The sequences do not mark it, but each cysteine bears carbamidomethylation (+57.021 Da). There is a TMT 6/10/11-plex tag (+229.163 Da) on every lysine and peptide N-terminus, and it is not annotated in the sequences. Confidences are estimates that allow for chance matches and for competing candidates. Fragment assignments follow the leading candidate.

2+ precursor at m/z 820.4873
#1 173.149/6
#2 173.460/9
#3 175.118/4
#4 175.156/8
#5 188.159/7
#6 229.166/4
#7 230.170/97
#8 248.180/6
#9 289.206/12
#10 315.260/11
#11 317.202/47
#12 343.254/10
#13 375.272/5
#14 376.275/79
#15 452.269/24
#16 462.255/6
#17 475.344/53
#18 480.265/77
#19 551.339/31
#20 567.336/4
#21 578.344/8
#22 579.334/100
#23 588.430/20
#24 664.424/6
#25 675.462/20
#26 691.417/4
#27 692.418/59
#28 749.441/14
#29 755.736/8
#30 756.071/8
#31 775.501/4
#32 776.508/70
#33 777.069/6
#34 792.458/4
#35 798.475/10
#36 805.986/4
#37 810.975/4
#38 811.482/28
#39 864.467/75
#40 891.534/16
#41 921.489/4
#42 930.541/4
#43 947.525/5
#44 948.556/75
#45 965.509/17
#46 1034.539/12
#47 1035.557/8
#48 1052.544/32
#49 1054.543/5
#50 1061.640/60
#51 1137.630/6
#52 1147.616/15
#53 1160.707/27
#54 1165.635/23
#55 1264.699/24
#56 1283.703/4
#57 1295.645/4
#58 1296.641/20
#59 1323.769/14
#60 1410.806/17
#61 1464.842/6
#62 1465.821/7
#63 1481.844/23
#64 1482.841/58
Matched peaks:
376.28 y1+ +K
475.34 y2+ +V
588.43 y3+ +I
675.46 y4+ +S
776.51 y5+ +T
891.53 y6+ +D
948.56 y7+ +G
1061.64 y8+ +L
1160.71 y9+ +V
1323.77 y10+ +Y
317.20 b1+ +S
480.27 b2+ +Y
579.33 b3+ +V
692.42 b4+ +L
749.44 b5+ +G
864.47 b6+ +D
965.51 b7+ +T
1052.54 b8+ +S
1165.64 b9+ +I
1264.70 b10+ +V
930.54 y7-H2O+
462.26 b2-H2O+
1034.54 b8-H2O+
1147.62 b9-H2O+
289.21 a1+
452.27 a2+
551.34 a3+
664.42 a4+
1137.63 a9+
811.48 precursor-H2O++
230.17 tag ion
Possible identities:
- SYVLGDTSIVK (prob. 0.99)
Mods: only the fixed ones | Formula: C69[13C]8H128N14[15N]2O22 | Calculated monoisotopic mass: 1638.9598 Da | Error: +0.1 ppm | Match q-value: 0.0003 | Measured neutral mass: 1638.960 Da

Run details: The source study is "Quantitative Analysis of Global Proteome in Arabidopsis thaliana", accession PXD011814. Sample source (organism): Arabidopsis thaliana. Liquid nitrogen grinding, urea lysis, TCA precipitation, trypsin digestion, TMT 6-plex labelling, high pH RP-HPLC into 18 fractions, nanoLC-MS/MS on Q Exactive with EASY-nLC 1000. The sample: material: seedling. Protease for the digest: trypsin. Instrument used: Q Exactive. Fragmentation used: HCD.